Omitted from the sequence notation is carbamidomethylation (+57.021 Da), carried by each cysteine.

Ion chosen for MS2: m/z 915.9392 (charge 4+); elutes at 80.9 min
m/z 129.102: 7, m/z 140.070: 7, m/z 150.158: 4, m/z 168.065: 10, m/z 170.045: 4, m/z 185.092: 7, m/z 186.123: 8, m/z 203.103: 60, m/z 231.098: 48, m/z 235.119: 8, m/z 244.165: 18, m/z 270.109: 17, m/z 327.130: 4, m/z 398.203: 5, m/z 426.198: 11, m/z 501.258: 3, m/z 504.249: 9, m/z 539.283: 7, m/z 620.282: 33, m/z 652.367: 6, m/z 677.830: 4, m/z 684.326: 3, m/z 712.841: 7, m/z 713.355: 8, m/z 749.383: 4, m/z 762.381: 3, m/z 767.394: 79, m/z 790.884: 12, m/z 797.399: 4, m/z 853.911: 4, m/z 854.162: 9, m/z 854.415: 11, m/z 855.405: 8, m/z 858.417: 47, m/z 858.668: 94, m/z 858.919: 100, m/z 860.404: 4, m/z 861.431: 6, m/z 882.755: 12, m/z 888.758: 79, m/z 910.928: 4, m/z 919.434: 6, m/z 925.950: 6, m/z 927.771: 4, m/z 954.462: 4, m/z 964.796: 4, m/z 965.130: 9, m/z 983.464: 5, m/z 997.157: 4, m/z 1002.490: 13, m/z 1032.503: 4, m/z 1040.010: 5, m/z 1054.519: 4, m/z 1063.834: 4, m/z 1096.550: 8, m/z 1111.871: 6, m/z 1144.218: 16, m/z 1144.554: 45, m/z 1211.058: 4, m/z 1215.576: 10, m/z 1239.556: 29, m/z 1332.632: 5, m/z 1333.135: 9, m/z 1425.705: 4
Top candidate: TEPGDGVLLDPHSTYLQQEGVGKPPEPAEDMEPK
ID confidence: 99%
Mods: none | Molecular formula: C159H246N40O57S | Share of listed intensity explained: 75% | Bond coverage: 18 of 33 | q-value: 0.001 | Order not shown by the fragments: T1-E2, G4-D5, G6-V7, L9-D10, P11-H12, S13-Y15, P24-D30, M31-E32, P33-K34
Annotated peaks:
m/z 129.102: 7 "y1-18", m/z 140.070: 7 "?", m/z 150.158: 4 "?", m/z 168.065: 10 "?", m/z 170.045: 4 "?", m/z 185.092: 7 "?", m/z 186.123: 8 "?", m/z 203.103: 60 "a2", m/z 231.098: 48 "b2", m/z 235.119: 8 "?", m/z 244.165: 18 "y2", m/z 270.109: 17 "int PGD", m/z 327.130: 4 "int PGDG", m/z 398.203: 5 "?", m/z 426.198: 11 "int PGDGV", m/z 501.258: 3 "?", m/z 504.249: 9 "y4", m/z 539.283: 7 "int PGDGVL", m/z 620.282: 33 "y11^2", m/z 652.367: 6 "?", m/z 677.830: 4 "?", m/z 684.326: 3 "y12^2", m/z 712.841: 7 "y13^2", m/z 713.355: 8 "?", m/z 749.383: 4 "?", m/z 762.381: 3 "y14^2", m/z 767.394: 79 "?", m/z 790.884: 12 "y15^2", m/z 797.399: 4 "?", m/z 853.911: 4 "?", m/z 854.162: 9 "?", m/z 854.415: 11 "?", m/z 855.405: 8 "y16^2", m/z 858.417: 47 "y32^4", m/z 858.668: 94 "y32^4 13C", m/z 858.919: 100 "y32^4 13C2", m/z 860.404: 4 "?", m/z 861.431: 6 "?", m/z 882.755: 12 "?", m/z 888.758: 79 "y24^3", m/z 910.928: 4 "y17-17^2", m/z 919.434: 6 "y17^2", m/z 925.950: 6 "?", m/z 927.771: 4 "?", m/z 954.462: 4 "?", m/z 964.796: 4 "y26^3", m/z 965.130: 9 "y26^3 13C", m/z 983.464: 5 "y18^2", m/z 997.157: 4 "?", m/z 1002.490: 13 "y27^3", m/z 1032.503: 4 "?", m/z 1040.010: 5 "y19^2", m/z 1054.519: 4 "y29^3", m/z 1063.834: 4 "?", m/z 1096.550: 8 "?", m/z 1111.871: 6 "y31^3", m/z 1144.218: 16 "y32^3", m/z 1144.554: 45 "y32^3 13C", m/z 1211.058: 4 "?", m/z 1215.576: 10 "y22^2", m/z 1239.556: 29 "y11", m/z 1332.632: 5 "y24^2", m/z 1333.135: 9 "y24^2 13C", m/z 1425.705: 4 "?"

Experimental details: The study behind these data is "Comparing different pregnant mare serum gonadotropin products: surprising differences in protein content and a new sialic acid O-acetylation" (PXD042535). The sample derives from Equus caballus. 50 µg of each product digested by modified FASP (3K MWCO filter, DTT reduction, iodoacetamide alkylation) with trypsin or GluC for 16 h, C18 ZipTip desalting; LC-MS/MS on Q Exactive. Recorded for this sample: material: pregnant mare serum gonadotropin product; product: company C. Protein cleavage by trypsin. Instrument = Q Exactive.